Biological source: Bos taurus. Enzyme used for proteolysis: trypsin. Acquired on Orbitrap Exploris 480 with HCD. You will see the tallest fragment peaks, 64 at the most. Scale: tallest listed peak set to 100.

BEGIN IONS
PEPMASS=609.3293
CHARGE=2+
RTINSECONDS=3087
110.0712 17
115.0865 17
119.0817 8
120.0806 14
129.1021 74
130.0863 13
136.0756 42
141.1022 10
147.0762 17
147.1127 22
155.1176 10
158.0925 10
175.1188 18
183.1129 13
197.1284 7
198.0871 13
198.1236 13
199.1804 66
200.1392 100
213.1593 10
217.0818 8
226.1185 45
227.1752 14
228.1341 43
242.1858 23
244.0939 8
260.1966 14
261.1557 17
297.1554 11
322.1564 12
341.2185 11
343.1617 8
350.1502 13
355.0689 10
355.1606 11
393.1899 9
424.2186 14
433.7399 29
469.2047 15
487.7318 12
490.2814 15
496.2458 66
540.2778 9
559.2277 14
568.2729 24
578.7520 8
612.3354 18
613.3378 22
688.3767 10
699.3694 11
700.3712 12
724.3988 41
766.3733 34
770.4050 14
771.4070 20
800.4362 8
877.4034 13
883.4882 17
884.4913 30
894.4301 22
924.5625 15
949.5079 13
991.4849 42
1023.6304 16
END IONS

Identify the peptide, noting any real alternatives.
LLPQENVYNK [99%]

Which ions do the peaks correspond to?
y1-H2O 129.1021, y1-NH3 130.0863, imm(Y) 136.0756, y1 147.1127, a2 199.1804, b2 227.1752, y2 261.1557, int(ENV) 343.1617, int(PQE) 355.1606, y3 424.2186, int(PQEN) 469.2047, y8-NH3(2+) 487.7318, y8(2+) 496.2458, int(PQENV) 568.2729, y6 766.3733, y7-NH3 877.4034, y7 894.4301, y8 991.4849

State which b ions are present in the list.
b2.

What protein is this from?
BBSome complex member BBS5 (BBS5, A0AAF6DLZ6), residues 154 to 163.